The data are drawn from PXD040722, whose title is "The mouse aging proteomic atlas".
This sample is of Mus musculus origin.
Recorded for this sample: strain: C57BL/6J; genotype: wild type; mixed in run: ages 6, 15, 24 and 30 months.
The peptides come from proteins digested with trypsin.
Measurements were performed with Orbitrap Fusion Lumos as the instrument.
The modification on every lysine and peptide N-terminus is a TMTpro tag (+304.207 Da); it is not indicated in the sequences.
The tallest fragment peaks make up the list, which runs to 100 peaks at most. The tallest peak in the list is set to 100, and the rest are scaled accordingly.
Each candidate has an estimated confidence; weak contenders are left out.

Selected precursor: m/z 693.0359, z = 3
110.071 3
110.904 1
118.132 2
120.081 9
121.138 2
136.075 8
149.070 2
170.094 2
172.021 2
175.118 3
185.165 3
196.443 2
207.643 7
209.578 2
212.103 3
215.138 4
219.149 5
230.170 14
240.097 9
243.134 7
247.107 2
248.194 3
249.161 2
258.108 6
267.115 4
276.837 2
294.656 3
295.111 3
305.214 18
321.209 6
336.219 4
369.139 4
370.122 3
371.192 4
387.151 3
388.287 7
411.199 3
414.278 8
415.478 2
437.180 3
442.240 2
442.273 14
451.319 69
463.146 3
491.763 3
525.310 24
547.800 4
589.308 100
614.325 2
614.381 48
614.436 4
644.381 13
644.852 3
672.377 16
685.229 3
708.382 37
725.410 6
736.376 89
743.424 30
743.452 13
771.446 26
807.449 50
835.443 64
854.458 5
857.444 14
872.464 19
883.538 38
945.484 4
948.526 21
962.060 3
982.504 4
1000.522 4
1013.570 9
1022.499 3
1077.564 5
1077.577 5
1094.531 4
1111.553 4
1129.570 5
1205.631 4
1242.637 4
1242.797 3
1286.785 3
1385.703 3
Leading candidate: HM(ox)FVLEQEEYK
How sure: 0.98
Modifications: oxidation on M2; Formula: C82[13C]14H147N17[15N]4O27S; Theoretical neutral mass: 2076.0847 Da; Matched intensity: 77%; Backbone bonds with an ion: 10 of 10; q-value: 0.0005
Fragment ions: 589.308 -> b2 | 736.376 -> b3 | 451.319 -> y1 | 835.443 -> b4 | 807.449 -> a4 | 614.381 -> y2 | 708.382 -> a3 | 743.424 -> y3 | 771.446 -> b4-CH4SO | 525.310 -> b2-CH4SO | 948.526 -> b5 | 872.464 -> y4 | 305.214 -> intact tag | 672.377 -> b3-CH4SO | 442.273 -> b1 | 120.081 -> imm F | 240.097 -> EQ-H2O internal | 1013.570 -> b6-CH4SO | 136.075 -> imm Y | 414.278 -> a1 | 243.134 -> LE internal | 258.108 -> EQ internal | 725.410 -> y3-H2O | 1129.570 -> y6 | 854.458 -> y4-H2O | 1077.577 -> b6 | 369.139 -> EQE-H2O internal | 267.115 -> M(ox)F-CO internal | 215.138 -> LE-CO internal | 1111.553 -> y6-H2O | 1205.631 -> b7 | 371.192 -> LEQ internal | 1000.522 -> y5 | 110.071 -> imm H | 491.763 -> y5-H2O++ | 387.151 -> EQE internal | 295.111 -> M(ox)F internal